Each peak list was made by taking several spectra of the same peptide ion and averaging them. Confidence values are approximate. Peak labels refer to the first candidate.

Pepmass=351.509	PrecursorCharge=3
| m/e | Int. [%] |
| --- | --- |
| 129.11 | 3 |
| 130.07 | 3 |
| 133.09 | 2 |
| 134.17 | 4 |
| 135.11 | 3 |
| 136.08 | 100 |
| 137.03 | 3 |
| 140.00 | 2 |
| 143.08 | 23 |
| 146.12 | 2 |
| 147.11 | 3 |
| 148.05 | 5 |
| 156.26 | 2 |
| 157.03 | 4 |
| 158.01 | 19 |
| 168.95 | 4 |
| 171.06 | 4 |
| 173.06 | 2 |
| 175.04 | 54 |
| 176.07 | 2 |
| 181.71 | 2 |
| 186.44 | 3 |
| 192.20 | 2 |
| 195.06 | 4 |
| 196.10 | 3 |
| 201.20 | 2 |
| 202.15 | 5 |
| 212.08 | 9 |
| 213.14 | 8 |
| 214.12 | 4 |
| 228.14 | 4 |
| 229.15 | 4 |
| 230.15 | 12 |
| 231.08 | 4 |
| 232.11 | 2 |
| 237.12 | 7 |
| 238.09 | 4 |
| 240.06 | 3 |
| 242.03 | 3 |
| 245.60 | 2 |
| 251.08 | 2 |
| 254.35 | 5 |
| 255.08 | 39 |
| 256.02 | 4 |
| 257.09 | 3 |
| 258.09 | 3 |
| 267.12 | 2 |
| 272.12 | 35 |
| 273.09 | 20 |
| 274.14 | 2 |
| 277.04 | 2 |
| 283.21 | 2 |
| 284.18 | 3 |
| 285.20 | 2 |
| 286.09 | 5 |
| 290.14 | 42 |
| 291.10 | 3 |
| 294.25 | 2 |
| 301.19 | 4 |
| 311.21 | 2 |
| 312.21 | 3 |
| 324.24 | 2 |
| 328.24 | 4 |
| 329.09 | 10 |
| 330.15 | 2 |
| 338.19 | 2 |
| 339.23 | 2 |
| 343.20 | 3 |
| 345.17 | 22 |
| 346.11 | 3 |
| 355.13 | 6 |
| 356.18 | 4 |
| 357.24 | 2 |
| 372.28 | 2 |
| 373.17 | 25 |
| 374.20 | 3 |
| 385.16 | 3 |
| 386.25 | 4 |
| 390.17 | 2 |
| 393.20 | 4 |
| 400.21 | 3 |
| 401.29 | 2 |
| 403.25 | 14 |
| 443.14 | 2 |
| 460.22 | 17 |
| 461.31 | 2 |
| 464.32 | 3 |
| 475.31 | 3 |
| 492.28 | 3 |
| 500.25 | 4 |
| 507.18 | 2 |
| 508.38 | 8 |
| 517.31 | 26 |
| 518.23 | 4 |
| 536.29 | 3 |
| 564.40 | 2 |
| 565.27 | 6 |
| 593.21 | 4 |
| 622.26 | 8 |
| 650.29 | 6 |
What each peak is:
136.08: immonium Y
158.01: y1-NH3+
175.04: y1+
255.08: b2-NH3+
272.12: b2+
290.14: y2+
345.17: a3+
373.17: b3+
374.20: b3+ iso1
403.25: y3+
460.22: y4+
461.31: y4+ iso1
517.31: y5+
536.29: b4+
593.21: b5+
650.29: b6+
Top candidate: DRTYGGLDR (confidence 0.99)
Explained intensity: 55%
Bond coverage: 7 of 8
Protein match: LPS-assembly protein LptD (lptD, P31554)
Protein positions: 543-551
Taxon: Escherichia coli
Residues whose order the peaks leave open: D1-R2

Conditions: The biological source of the sample is Escherichia coli. Method used for fragmentation: HCD. Fragment masses are of low resolution, good to about 0.5 m/z.